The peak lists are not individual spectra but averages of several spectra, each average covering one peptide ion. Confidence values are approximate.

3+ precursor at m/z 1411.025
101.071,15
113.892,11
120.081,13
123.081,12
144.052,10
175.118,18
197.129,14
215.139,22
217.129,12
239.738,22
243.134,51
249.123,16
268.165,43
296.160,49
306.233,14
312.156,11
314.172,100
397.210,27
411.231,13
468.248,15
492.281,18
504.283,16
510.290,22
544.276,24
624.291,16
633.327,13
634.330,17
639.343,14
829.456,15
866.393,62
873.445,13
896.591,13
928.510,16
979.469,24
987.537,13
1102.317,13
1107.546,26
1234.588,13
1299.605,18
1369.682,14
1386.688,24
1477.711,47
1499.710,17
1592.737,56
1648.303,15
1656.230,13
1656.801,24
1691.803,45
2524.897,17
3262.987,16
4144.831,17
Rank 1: EIAITFATAGASVVVSDIN[Deamidated]ADAAN[Deamidated]HVVN[Deamidated]EIQQLGGQAFAC[Carbamidomethyl]R
Certainty: probable, 90%
Modified residues: deamidation on N19, deamidation on N24, deamidation on N28 and carbamidomethylation on C40
Explained intensity: 54%
Order taken from the database: E1-I2, I4-V26, E29-Q31, G34-Q36, A37-C40
Peaks accounted for: 101.071 (Imm-Q); 120.081 (Imm-F); 175.118 (y1); 215.139 (a2); 243.134 (b2); 249.123 (internal TF); 296.160 (b3-H2O); 314.172 (b3); 510.290 (b5-H2O); 624.291 (y5); 829.456 (b8-H2O); 866.393 (y8); 979.469 (y9); 1107.546 (y10); 1234.588 (y23-H2O 2+); 1477.711 (y13); 1592.737 (y14); 1648.303 (y32-H2O 2+); 1691.803 (y15)

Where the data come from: The sample was taken from Escherichia coli. Fragmentation was carried out by HCD.